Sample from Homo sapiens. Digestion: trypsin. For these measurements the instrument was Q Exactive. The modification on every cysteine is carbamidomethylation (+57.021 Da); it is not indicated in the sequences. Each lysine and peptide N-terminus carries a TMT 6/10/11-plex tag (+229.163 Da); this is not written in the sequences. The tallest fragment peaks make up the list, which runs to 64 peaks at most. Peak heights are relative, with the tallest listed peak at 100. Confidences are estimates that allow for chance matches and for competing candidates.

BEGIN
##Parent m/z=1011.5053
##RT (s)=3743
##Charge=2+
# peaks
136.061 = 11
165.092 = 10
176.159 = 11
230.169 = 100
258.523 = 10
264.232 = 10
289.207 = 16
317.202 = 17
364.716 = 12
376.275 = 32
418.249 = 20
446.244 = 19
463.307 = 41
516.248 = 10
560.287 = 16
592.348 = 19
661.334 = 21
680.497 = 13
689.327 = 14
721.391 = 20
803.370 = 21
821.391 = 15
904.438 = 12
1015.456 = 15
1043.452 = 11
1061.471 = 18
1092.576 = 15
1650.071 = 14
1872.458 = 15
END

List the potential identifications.
SENENQEQIEESK - secure, 99%

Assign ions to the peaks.
230.169 -> whole tag, 289.207 -> a1, 317.202 -> b1, 376.275 -> y1, 418.249 -> a2, 446.244 -> b2, 463.307 -> y2, 560.287 -> b3, 592.348 -> y3, 661.334 -> a4, 689.327 -> b4, 721.391 -> y4, 803.370 -> b5, 1043.452 -> b7-NH3

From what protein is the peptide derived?
Protein disulfide-isomerase TMX3 (TMX3, Q96JJ7), residues 415 to 427.

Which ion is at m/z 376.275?
The peak at m/z 376.275 belongs to y1, i.e. the last residue (K), charge 1+.